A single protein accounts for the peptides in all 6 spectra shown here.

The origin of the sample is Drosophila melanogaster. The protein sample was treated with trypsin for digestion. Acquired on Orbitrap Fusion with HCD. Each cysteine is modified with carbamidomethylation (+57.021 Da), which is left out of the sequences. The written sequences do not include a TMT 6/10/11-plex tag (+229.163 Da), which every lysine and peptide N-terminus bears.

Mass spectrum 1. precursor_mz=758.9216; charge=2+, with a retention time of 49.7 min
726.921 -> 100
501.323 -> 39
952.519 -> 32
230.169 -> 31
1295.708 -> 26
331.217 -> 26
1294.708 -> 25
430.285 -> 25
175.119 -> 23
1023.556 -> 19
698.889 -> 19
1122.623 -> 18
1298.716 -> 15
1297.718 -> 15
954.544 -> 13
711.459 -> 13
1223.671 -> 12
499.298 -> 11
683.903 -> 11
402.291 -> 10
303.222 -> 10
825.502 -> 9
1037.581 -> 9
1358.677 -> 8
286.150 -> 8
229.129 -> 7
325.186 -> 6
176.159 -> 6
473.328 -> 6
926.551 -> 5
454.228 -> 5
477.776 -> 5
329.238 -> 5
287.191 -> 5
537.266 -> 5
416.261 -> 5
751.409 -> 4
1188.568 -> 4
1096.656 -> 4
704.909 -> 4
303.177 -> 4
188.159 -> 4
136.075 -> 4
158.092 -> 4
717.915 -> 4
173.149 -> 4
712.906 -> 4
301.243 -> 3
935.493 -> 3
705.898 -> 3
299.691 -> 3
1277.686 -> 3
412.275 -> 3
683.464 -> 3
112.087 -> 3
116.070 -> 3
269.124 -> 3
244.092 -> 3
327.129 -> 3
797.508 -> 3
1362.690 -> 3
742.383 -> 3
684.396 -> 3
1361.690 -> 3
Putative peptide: TVAPLNEM(ox)IQR
Certainty: firm
Matched peaks: 175.119 (y1 +R), 303.177 (y2 +Q), 416.261 (y3 +I), 331.217 (b1 +T), 430.285 (b2 +V), 501.323 (b3 +A), 711.459 (b5 +PL), 825.502 (b6 +N), 954.544 (b7 +E), 158.092 (y1-NH3), 286.150 (y2-NH3), 499.298 (y4-CH4SO), 742.383 (y6-CH4SO), 952.519 (y8-CH4SO), 1023.556 (y9-CH4SO), 1122.623 (y10-CH4SO), 412.275 (b2-H2O), 1037.581 (b8-CH4SO), 303.222 (a1), 402.291 (a2), 473.328 (a3), 683.464 (a5), 797.508 (a6), 926.551 (a7), 726.921 (precursor-CH4SO^2), 325.186 (internal PLN), 454.228 (internal PLNE), 112.087 (Imm-R-NH3), 230.169 (tag ion)

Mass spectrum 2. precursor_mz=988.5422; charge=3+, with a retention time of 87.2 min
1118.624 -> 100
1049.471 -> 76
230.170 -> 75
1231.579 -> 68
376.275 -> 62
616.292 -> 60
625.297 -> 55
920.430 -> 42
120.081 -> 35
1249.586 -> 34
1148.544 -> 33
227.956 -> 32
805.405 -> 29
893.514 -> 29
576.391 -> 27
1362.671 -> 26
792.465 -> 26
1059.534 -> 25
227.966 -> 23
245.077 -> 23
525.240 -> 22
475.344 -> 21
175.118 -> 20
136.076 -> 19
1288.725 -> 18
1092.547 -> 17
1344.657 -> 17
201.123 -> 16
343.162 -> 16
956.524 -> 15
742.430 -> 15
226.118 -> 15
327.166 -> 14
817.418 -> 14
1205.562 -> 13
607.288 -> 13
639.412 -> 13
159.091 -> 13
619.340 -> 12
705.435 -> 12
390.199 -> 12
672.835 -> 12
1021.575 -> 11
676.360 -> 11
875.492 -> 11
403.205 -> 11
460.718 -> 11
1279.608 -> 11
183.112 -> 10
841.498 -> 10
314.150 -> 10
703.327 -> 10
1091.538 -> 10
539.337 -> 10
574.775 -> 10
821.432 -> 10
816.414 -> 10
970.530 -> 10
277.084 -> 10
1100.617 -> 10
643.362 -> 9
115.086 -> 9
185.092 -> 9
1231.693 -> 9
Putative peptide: QNFGEDEVTIIVTGLPQTSETVK
Certainty: firm
Matched peaks: 376.275 (y1 +K), 475.344 (y2 +V), 576.391 (y3 +T), 705.435 (y4 +E), 792.465 (y5 +S), 893.514 (y6 +T), 1021.575 (y7 +Q), 1118.624 (y8 +P), 1288.725 (y10 +GL), 619.340 (b3 +QNF), 676.360 (b4 +G), 805.405 (b5 +E), 920.430 (b6 +D), 1049.471 (b7 +E), 1148.544 (b8 +V), 1249.586 (b9 +T), 1362.671 (b10 +I), 1100.617 (y8-H2O), 1231.579 (b9-H2O), 1344.657 (b10-H2O), 183.112 (internal VT-H2O), 201.123 (internal VT), 226.118 (internal PQ), 245.077 (internal ED), 327.166 (internal PQT), 120.081 (Imm-F), 230.170 (tag ion)

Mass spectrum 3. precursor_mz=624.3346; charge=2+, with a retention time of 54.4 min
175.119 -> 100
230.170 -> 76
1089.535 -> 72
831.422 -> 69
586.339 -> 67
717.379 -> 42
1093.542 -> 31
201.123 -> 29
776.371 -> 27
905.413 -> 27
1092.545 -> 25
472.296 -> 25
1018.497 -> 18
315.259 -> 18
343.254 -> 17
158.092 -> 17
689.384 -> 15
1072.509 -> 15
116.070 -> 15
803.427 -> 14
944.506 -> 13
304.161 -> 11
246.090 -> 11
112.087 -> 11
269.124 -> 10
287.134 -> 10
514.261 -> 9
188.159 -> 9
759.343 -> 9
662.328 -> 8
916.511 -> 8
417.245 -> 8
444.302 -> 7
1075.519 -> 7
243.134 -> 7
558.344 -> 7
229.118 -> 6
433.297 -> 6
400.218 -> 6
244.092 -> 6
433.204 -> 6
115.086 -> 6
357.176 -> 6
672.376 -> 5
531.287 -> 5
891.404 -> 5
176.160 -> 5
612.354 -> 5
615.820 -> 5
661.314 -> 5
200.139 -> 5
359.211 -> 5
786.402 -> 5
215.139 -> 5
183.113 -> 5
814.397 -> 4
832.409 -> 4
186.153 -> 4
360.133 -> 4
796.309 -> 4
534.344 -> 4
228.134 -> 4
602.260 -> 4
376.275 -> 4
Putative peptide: LENMNLER
Certainty: firm
Matched peaks: 175.119 (y1 +R), 304.161 (y2 +E), 417.245 (y3 +L), 531.287 (y4 +N), 662.328 (y5 +M), 776.371 (y6 +N), 905.413 (y7 +E), 343.254 (b1 +L), 472.296 (b2 +E), 586.339 (b3 +N), 717.379 (b4 +M), 831.422 (b5 +N), 944.506 (b6 +L), 158.092 (y1-NH3), 287.134 (y2-NH3), 400.218 (y3-NH3), 514.261 (y4-NH3), 759.343 (y6-NH3), 814.397 (b5-NH3), 315.259 (a1), 444.302 (a2), 558.344 (a3), 689.384 (a4), 803.427 (a5), 916.511 (a6), 615.820 (precursor-NH3^2), 200.139 (internal NL-CO), 215.139 (internal LE-CO), 228.134 (internal NL), 243.134 (internal LE), 244.092 (internal EN), 246.090 (internal NM), 357.176 (internal NLE), 360.133 (internal NMN), 112.087 (Imm-R-NH3), 230.170 (tag ion)

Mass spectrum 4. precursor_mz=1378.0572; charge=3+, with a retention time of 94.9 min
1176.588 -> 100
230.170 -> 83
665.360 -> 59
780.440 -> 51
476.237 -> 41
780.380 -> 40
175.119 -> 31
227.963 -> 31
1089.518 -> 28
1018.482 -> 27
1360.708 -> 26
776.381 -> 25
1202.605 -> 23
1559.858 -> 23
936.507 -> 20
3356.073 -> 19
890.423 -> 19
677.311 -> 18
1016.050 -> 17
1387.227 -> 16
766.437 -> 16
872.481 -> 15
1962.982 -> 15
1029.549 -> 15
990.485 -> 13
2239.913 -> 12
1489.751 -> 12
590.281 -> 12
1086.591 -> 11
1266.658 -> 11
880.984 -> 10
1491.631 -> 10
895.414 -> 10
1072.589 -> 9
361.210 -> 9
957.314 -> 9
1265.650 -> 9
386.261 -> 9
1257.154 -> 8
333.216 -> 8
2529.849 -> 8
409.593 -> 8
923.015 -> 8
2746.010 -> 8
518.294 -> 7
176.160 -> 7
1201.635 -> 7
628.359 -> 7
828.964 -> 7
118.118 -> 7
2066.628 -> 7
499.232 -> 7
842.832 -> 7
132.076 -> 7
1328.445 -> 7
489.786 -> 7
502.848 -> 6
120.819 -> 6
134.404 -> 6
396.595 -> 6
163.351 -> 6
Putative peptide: MDNSVNQALKPSQWLSGSQLEAIPALDDFTIER
Certainty: firm
Matched peaks: 175.119 (y1 +R), 518.294 (y4 +TIE), 665.360 (y5 +F), 780.380 (y6 +D), 895.414 (y7 +D), 1176.588 (y10 +PAL), 1360.708 (y12 +AI), 1489.751 (y13 +E), 361.210 (b1 +M), 476.237 (b2 +D), 590.281 (b3 +N), 677.311 (b4 +S), 776.381 (b5 +V), 890.423 (b6 +N), 1018.482 (b7 +Q), 1089.518 (b8 +A), 1202.605 (b9 +L), 1559.858 (b10 +K), 780.440 (b10^2), 828.964 (b11^2 +P), 872.481 (b12^2 +S), 936.507 (b13^2 +Q), 1029.549 (b14^2 +W), 1201.635 (b18^2), 1265.650 (b19^2 +Q), 990.485 (y8-H2O), 1257.154 (b19-NH3^2), 333.216 (a1), 499.232 (internal PSQW), 230.170 (tag ion)

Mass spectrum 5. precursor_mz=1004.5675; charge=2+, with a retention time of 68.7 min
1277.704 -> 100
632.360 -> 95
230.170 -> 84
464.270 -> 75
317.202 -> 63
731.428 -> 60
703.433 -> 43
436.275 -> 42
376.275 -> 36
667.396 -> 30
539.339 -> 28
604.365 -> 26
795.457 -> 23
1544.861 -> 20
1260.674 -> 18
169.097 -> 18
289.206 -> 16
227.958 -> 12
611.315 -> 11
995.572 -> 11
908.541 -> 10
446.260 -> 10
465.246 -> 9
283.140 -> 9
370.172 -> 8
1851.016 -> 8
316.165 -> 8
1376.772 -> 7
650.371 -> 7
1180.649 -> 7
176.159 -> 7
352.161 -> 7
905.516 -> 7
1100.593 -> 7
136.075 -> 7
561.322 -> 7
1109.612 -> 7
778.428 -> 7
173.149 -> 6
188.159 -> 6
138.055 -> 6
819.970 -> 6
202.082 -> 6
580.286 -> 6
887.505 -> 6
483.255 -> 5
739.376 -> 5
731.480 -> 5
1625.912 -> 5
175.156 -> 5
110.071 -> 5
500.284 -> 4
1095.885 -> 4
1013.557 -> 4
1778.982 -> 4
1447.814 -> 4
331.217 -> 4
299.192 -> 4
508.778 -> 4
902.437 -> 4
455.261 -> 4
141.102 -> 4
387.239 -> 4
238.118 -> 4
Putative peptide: SFPAVPANSLQQYK
Certainty: firm
Matched peaks: 376.275 (y1 +K), 539.339 (y2 +Y), 667.396 (y3 +Q), 795.457 (y4 +Q), 908.541 (y5 +L), 995.572 (y6 +S), 1109.612 (y7 +N), 1180.649 (y8 +A), 1277.704 (y9 +P), 1376.772 (y10 +V), 1447.814 (y11 +A), 1544.861 (y12 +P), 317.202 (b1 +S), 464.270 (b2 +F), 561.322 (b3 +P), 632.360 (b4 +A), 731.428 (b5 +V), 1013.557 (b8 +PAN), 1100.593 (b9 +S), 650.371 (y3-NH3), 778.428 (y4-NH3), 1260.674 (y9-NH3), 446.260 (b2-H2O), 289.206 (a1), 436.275 (a2), 604.365 (a4), 703.433 (a5), 141.102 (internal PA-CO), 169.097 (internal PA), 202.082 (internal NS), 283.140 (internal PAN), 316.165 (internal FPA), 370.172 (internal PANS), 483.255 (internal PANSL), 611.315 (internal PANSLQ), 136.075 (Imm-Y), 230.170 (tag ion)

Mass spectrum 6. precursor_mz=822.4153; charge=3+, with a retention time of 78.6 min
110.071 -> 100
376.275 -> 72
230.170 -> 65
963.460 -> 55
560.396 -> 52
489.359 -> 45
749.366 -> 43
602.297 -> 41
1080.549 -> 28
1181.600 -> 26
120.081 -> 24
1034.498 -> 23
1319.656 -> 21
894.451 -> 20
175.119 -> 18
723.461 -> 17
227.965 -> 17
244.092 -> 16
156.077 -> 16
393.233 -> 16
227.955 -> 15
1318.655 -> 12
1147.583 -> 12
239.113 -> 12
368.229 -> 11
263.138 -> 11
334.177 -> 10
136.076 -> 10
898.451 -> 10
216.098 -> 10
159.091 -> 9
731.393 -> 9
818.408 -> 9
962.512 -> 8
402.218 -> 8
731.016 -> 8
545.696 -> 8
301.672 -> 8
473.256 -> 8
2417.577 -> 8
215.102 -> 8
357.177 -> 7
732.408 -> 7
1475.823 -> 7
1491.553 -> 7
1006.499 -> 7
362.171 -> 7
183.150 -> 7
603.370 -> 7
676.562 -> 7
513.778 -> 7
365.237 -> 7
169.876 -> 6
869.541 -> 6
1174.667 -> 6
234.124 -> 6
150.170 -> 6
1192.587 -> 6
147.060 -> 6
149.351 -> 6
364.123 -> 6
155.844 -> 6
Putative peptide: GDAEFVDAIHTSVYGMGTPIR
Certainty: firm
Matched peaks: 175.119 (y1 +R), 731.393 (y7), 894.451 (y8 +Y), 1080.549 (y10 +SV), 1181.600 (y11 +T), 1318.655 (y12 +H), 402.218 (b2 +GD), 473.256 (b3 +A), 602.297 (b4 +E), 749.366 (b5 +F), 963.460 (b7 +VD), 1034.498 (b8 +A), 1147.583 (b9 +I), 368.229 (y3-NH3), 1006.499 (a8), 215.102 (internal VD), 239.113 (internal HT), 263.138 (internal VY), 362.171 (internal FVD), 110.071 (Imm-H), 120.081 (Imm-F), 136.076 (Imm-Y), 230.170 (tag ion)

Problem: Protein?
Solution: Vitellogenin-1 (Yp1, P02843).

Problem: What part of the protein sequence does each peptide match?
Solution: MDNSVNQALKPSQWLSGSQLEAIPALDDFTIER (25-57), LENMNLER (58-65), TVAPLNEMIQR (104-114), QNFGEDEVTIIVTGLPQTSETVK (119-141), GDAEFVDAIHTSVYGMGTPIR (301-321), SFPAVPANSLQQYK (364-377).

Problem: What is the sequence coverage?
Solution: The peptides cover 110 of the 439 residues, i.e. 25%.